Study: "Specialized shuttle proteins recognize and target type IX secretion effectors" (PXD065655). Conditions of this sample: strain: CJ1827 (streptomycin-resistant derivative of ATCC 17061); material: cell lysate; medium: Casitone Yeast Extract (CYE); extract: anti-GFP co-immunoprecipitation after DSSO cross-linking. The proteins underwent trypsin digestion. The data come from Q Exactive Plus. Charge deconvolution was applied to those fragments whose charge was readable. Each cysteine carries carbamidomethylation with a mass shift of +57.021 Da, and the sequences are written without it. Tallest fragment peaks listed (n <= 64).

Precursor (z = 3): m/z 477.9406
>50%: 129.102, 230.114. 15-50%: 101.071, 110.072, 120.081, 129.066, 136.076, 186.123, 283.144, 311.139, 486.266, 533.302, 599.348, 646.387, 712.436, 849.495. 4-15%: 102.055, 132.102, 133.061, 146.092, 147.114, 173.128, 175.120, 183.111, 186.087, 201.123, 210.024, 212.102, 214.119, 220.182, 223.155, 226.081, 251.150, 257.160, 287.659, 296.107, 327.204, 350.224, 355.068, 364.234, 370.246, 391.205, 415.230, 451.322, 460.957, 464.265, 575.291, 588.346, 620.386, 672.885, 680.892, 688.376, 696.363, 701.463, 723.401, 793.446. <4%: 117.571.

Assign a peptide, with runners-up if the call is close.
{"AGQNVLHILAGKPN": "high"}

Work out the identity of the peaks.
101.071: a2
110.072: immonium H
129.066: b2
133.061: y1
212.102: y2-18
230.114: y2
257.160: internal-AGK
327.204: internal-NVL
364.234: internal-LHI
370.246: internal-LAGK
415.230: y4
464.265: internal-NVLH
486.266: y5
588.346: y11(2+)
599.348: y6
680.892: y13(2+)
712.436: y7
849.495: y8

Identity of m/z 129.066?
m/z 129.066 is due to b2, that is, the first 2 residues (AG), charge 1+.